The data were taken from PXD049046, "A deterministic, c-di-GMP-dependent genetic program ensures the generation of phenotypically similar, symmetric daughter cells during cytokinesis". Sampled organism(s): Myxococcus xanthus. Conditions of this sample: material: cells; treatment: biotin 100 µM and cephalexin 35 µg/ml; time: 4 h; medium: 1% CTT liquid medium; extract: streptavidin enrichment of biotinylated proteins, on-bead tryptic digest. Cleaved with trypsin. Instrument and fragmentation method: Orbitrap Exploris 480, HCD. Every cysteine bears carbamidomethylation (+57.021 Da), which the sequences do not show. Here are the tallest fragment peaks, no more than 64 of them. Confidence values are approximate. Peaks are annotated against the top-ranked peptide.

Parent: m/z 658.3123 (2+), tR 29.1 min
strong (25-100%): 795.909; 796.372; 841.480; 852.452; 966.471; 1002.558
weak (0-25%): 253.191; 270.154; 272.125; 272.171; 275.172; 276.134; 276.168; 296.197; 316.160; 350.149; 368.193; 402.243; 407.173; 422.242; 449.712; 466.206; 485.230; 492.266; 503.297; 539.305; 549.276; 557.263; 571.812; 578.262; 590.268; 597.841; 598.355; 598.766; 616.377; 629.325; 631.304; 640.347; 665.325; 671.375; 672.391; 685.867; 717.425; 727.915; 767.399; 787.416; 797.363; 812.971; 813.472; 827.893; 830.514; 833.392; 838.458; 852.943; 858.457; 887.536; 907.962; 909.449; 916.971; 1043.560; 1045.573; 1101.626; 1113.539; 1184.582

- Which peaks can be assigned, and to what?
  275.172 = y2, 350.149 = b3, 407.173 = b4, 422.242 = y3, 557.263 = y9^2, 665.325 = y5, 796.372 = y6, 909.449 = y7, 966.471 = y8, 1113.539 = y9, 1184.582 = y10

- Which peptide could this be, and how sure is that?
  1. MAFGIMNEFQK (99%)

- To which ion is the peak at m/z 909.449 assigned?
  For m/z 909.449, the assignment is y7: the last 7 residues (IMNEFQK), charge 1+.

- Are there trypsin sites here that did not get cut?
  Zero.

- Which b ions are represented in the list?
  b3 and b4.